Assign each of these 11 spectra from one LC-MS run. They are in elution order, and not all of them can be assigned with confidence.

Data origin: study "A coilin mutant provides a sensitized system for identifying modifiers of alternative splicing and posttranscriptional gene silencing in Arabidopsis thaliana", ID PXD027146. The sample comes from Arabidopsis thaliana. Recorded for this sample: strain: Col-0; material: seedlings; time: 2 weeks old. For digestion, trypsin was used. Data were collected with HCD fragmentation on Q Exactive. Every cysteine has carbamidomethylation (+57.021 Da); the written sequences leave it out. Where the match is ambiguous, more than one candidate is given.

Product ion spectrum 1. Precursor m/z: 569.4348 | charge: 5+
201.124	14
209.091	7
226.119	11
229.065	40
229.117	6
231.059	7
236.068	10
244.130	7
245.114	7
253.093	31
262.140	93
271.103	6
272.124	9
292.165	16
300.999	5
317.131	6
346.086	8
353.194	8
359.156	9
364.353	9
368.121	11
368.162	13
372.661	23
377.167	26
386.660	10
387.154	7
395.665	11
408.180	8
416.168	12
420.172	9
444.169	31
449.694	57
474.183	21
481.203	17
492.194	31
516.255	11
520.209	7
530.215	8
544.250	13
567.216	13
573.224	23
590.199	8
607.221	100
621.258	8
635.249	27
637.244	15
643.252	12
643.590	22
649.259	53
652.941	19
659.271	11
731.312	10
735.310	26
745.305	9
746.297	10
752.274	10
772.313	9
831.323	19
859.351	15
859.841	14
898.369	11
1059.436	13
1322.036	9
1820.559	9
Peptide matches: no peptide assigned

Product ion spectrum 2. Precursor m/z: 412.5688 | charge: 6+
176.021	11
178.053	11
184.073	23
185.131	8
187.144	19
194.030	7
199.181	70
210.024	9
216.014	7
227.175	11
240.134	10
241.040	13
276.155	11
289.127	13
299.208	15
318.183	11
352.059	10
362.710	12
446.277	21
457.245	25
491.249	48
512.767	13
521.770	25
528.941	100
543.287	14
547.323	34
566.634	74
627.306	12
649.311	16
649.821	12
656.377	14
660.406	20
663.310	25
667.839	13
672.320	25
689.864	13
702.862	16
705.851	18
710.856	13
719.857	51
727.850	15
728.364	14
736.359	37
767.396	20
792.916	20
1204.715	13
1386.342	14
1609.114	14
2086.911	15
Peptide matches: no reliable match

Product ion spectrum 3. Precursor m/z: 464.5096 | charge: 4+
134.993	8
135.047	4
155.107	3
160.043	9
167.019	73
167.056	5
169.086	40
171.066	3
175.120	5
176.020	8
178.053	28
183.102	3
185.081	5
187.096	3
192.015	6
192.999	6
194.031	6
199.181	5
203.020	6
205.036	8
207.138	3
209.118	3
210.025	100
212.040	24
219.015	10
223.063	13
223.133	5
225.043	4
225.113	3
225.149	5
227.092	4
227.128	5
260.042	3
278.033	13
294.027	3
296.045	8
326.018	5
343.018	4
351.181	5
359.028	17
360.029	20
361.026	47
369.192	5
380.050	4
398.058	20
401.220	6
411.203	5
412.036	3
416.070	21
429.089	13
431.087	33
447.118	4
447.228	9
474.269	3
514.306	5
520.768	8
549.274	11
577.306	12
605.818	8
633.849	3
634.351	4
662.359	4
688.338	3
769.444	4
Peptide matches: unidentified

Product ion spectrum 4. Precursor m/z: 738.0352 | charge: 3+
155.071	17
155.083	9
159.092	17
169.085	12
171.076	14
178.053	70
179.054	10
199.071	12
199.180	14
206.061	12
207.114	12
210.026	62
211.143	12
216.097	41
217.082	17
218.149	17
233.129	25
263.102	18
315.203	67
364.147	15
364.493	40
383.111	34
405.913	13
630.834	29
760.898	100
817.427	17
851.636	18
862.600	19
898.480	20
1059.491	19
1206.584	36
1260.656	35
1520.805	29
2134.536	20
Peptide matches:
1) TNTDFLPYNGDGFKVQVPAK picked at isotope +1 (prob. 0.35)
Fragment assignments: b2-NH3 at 199.071 | b2 at 216.097 | y2 at 218.149 | y3 at 315.203

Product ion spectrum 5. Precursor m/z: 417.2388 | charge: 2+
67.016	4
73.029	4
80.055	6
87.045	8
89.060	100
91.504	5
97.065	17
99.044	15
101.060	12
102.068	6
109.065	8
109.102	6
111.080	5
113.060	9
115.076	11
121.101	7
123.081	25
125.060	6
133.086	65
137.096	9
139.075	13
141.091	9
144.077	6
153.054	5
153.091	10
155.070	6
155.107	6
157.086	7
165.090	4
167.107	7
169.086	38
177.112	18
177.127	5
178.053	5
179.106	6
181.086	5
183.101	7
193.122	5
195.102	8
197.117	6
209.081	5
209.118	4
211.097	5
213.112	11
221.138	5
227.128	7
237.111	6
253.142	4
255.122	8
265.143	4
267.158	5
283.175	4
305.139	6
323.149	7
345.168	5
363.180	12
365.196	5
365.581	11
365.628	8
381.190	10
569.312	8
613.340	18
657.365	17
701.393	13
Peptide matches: no confident match

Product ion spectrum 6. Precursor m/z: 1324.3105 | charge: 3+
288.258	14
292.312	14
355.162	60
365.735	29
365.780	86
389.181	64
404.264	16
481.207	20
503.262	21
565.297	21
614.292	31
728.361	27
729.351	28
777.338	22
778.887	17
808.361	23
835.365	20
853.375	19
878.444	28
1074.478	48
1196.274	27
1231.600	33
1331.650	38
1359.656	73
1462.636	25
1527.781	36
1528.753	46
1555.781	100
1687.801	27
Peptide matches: no confident match

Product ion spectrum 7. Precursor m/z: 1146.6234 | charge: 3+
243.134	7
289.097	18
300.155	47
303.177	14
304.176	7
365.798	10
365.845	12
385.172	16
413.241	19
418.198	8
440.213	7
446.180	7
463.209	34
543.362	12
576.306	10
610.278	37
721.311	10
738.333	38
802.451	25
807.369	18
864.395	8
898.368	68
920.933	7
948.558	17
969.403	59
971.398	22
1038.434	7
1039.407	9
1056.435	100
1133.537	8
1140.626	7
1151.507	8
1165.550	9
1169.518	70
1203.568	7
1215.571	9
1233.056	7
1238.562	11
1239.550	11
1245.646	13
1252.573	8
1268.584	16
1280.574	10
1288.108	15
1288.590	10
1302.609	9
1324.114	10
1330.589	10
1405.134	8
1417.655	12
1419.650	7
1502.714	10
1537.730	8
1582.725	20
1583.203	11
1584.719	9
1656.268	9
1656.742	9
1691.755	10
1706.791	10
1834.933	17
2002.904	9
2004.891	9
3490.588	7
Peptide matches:
1) IRVHILTDGRDVLDGSSVGFVETLEADLAALR (prob. 0.60)
Fragment assignments: y5 at 543.362 | b14²⁺ at 802.451 | b8 at 948.558 | y24²⁺ at 1245.646
Looks chimeric with: GIELYCAPTADGSKEWQSSMLHIAIEGGCFVLSACQFCQR, charge 4, m/z 1145.03; its peaks: b3 at 300.155 | y2 at 303.177 | b4 at 413.241 | y3 at 463.209 | b5 at 576.306 | y4 at 610.278 | y5 at 738.333 | b7 at 807.369 | y6 at 898.368 | y7 at 969.403 | y8 at 1056.435 | y9 at 1169.518 | y10 at 1268.584 | y17 at 2002.904

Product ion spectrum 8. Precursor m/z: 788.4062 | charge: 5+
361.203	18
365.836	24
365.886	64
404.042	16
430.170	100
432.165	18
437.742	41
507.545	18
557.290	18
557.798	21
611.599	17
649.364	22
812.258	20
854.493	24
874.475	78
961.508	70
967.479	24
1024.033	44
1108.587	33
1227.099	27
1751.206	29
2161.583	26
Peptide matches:
1) KNHVYLVMGAIEKEGYTLYCTVLFFSPQGQFLGK (prob. 0.60)
Fragment assignments: y8²⁺ at 437.742 | b10²⁺ at 557.290 | y6 at 649.364 | b7 at 854.493 | y8 at 874.475 | y9 at 961.508 | b17²⁺ at 967.479 | b18²⁺ at 1024.033 | y10 at 1108.587 | b21-H2O²⁺ at 1227.099

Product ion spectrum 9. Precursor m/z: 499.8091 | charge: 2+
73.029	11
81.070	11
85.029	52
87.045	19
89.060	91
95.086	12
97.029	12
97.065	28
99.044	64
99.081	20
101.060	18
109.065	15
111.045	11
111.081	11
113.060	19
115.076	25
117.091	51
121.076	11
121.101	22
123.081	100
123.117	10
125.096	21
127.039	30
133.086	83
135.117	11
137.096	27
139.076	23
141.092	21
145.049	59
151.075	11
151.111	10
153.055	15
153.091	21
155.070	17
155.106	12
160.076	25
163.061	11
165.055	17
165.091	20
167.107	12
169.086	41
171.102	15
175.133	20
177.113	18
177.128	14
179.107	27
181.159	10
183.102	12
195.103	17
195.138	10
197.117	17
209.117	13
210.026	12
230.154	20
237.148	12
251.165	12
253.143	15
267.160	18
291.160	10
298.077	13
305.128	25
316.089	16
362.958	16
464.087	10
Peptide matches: not identified

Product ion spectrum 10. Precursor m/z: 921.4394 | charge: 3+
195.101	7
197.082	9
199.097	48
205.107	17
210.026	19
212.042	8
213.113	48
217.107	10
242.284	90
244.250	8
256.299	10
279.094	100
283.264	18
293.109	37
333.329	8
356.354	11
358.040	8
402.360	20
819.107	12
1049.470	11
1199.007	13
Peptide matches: not identified

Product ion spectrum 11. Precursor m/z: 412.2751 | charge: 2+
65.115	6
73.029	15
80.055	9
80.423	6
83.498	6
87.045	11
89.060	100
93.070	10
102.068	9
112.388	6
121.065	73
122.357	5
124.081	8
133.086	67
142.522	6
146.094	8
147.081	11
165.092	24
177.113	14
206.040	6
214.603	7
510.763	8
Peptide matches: unassigned